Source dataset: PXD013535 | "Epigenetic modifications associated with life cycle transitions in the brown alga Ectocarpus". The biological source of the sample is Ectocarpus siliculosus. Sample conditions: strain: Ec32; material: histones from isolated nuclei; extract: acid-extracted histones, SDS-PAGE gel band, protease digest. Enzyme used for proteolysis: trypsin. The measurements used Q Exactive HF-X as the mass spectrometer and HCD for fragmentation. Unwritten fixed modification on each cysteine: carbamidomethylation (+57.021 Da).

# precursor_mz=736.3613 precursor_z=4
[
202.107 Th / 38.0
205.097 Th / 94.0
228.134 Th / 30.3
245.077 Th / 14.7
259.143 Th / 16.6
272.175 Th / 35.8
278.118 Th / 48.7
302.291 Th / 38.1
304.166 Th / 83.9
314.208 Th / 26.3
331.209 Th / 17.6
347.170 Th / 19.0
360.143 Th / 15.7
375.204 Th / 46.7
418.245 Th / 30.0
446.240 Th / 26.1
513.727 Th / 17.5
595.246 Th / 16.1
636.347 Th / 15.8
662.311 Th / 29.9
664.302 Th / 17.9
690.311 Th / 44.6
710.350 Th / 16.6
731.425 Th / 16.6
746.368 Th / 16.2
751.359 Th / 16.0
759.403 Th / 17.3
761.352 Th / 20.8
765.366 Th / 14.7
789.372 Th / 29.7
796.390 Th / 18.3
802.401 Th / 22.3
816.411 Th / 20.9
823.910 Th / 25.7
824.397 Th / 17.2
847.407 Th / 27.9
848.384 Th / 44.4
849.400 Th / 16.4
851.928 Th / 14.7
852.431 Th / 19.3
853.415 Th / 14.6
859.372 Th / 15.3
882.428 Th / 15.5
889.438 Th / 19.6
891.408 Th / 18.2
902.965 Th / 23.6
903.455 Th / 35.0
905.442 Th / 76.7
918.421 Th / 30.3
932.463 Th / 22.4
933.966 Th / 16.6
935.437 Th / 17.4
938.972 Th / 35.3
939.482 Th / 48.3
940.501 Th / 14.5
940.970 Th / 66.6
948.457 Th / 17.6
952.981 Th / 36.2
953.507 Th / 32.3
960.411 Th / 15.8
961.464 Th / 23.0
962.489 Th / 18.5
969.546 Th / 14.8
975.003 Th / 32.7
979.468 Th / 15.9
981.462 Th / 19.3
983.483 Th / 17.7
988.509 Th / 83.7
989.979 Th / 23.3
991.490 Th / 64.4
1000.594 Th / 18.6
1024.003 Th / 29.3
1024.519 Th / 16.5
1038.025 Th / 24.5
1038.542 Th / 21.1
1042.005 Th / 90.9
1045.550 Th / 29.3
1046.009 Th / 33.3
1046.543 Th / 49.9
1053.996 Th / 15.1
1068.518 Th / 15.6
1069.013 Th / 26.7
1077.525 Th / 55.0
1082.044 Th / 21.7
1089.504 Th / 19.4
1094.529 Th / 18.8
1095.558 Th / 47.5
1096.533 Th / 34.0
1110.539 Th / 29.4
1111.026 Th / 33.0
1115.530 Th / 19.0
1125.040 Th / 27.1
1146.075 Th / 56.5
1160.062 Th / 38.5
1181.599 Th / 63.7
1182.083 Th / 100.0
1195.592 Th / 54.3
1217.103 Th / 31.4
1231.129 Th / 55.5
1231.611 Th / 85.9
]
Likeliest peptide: FGVAAEDVATTAYEIVRVDRDSGELVC (confident, 99%)
Precursor mass error: +1.1 ppm
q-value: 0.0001
Protein: Superoxide dismutase (Esi_0056_0049, D8LPY1)
Protein's organism: Ectocarpus siliculosus
Residues whose order the peaks leave open: E6-D7, I15-D19, R20-D21, S22-L25, V26-C27
Identified fragments:
278.12: y2
664.30: y6
935.44: y8
759.40: y13^2
823.91: y14^2
905.44: y15^2
940.97: y16^2
991.49: y17^2
1042.01: y18^2
1077.53: y19^2
932.46: y26^3
205.10: b2
304.17: b3
375.20: b4
446.24: b5
690.31: b7
789.37: b8
961.46: b10
1068.52: y19-H2O^2
1069.01: y19-NH3^2
1115.53: b12-H2O
418.25: a5
662.31: a7
228.13: int. GVA